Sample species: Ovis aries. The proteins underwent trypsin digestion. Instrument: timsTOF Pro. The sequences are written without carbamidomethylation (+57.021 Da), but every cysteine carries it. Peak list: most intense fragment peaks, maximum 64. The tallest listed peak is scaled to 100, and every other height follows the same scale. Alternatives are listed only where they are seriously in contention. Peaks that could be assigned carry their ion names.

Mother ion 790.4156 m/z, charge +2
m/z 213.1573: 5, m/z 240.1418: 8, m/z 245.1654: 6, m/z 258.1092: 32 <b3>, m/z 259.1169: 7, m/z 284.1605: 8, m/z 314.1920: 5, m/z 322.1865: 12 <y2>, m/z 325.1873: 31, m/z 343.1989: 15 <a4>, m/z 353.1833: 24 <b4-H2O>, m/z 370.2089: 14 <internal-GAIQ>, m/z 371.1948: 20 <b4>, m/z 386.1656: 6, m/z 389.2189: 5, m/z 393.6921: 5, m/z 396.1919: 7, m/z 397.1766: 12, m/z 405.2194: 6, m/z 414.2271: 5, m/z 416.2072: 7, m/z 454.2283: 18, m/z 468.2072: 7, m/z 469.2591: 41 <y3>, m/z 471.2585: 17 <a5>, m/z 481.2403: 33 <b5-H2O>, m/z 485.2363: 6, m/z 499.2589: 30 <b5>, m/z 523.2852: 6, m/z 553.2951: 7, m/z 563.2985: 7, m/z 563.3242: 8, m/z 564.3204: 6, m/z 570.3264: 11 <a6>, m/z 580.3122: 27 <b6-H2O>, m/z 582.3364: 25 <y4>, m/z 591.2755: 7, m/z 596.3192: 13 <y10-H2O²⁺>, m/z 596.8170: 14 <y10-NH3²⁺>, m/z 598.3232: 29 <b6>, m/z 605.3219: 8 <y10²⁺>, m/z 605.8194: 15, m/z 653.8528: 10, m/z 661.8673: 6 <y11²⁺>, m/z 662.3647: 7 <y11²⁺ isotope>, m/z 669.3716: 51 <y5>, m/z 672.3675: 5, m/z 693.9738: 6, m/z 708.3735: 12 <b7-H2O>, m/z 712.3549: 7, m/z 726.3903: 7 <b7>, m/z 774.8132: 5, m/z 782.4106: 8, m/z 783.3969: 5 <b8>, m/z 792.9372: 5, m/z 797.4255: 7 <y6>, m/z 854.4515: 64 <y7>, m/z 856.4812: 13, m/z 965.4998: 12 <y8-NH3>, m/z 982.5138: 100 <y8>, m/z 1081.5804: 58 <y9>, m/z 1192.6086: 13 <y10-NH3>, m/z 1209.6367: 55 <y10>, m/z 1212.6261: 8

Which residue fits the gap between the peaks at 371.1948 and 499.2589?
The distance between the peaks is 128.0641, which fits the residue mass of glutamine (Q), 128.0586.

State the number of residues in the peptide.
Residues: 14.

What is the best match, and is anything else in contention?
EGAIQVQGQSLFFR
Assignment confidence: secure, 99%
Alternatives: none found

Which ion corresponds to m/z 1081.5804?
m/z 1081.5804 is y9: the last 9 residues (VQGQSLFFR), charge 1+.

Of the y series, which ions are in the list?
y2, y3, y4, y5, y6, y7, y8, y9, y10 and y11.

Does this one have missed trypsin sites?
None.

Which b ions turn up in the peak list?
b3, b4, b5, b6, b7 and b8.